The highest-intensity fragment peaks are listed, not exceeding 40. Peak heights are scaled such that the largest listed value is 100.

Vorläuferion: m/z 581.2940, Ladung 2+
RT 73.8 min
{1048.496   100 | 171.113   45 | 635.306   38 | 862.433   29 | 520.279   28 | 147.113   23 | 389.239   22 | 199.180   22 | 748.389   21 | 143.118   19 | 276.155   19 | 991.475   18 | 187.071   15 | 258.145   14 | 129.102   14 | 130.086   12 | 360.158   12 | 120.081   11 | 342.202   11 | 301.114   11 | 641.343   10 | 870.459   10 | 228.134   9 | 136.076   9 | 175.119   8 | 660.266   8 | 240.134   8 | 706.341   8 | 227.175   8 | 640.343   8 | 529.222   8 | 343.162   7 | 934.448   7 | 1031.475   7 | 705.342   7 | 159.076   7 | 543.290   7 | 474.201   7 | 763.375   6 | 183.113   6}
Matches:
1. IGENLDMLEK, 99%
Chemical formula: C49H84N12O18S
Precursor error: -1.1 ppm
Explained intensity: 75%
Bond coverage: 9 of 9
Source protein: Uncharacterized protein (AXG93_3271s1390, A0A176VQR5)
Location: 33-42
Labelled peaks: [(1048.496, "y9"), (171.113, "b2"), (635.306, "y5"), (862.433, "y7"), (520.279, "y4"), (147.113, "y1"), (389.239, "y3"), (748.389, "y6"), (143.118, "a2"), (276.155, "y2"), (991.475, "y8"), (187.071, "GE internal"), (258.145, "y2-H2O"), (129.102, "y1-H2O"), (130.086, "y1-NH3"), (360.158, "LDM internal"), (301.114, "GEN internal"), (228.134, "NL internal"), (343.162, "NLD internal"), (1031.475, "y9-NH3"), (159.076, "GE-CO internal"), (474.201, "NLDM internal")]

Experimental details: The sample analysed here came from Marchantia polymorpha. Cleavage enzyme: trypsin. Instrument: Orbitrap Exploris 480; fragmentation: HCD.